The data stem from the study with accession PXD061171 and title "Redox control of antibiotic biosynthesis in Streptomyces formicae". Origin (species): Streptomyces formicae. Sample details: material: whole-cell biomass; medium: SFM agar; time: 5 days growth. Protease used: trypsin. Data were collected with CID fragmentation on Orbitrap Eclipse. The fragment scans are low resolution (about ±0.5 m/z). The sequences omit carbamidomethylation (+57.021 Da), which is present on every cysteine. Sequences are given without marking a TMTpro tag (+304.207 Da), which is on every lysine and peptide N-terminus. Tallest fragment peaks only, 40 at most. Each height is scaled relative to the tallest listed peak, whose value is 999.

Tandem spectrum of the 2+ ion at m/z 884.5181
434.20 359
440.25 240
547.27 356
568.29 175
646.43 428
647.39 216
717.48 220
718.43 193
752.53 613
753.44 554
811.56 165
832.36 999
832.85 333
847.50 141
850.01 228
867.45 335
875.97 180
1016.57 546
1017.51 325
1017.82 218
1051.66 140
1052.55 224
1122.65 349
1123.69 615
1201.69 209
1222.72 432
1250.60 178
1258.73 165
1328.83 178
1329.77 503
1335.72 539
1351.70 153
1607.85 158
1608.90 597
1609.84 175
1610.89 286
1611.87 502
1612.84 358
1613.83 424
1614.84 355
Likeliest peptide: ELVAALDALGAPPAR
Estimated confidence: high
Runners-up: n/a
Chemical formula: C73[13C]7H135N19[15N]2O23; Calculated mass: 1767.0215 Da; Intensity explained: 34%; Backbone bonds with an ion: 8 of 14; Protein match: Uncharacterized protein (KY5_6299c, A0A291QIG5); Protein's organism: Streptomyces formicae; Measured neutral mass: 1767.022 Da
Assignments:
434.20 359 b1
440.25 240 y4
547.27 356 b2
568.29 175 y6
646.43 428 b3
647.39 216 b3 M+1
717.48 220 b4
718.43 193 unassigned
752.53 613 y8
753.44 554 unassigned
811.56 165 unassigned
832.36 999 unassigned
832.85 333 unassigned
847.50 141 unassigned
850.01 228 unassigned
867.45 335 y9
875.97 180 unassigned
1016.57 546 b7
1017.51 325 b7 M+1
1017.82 218 unassigned
1051.66 140 y11
1052.55 224 unassigned
1122.65 349 y12
1123.69 615 unassigned
1201.69 209 unassigned
1222.72 432 unassigned
1250.60 178 unassigned
1258.73 165 unassigned
1328.83 178 b11
1329.77 503 unassigned
1335.72 539 unassigned
1351.70 153 unassigned
1607.85 158 unassigned
1608.90 597 unassigned
1609.84 175 unassigned
1610.89 286 unassigned
1611.87 502 unassigned
1612.84 358 unassigned
1613.83 424 unassigned
1614.84 355 unassigned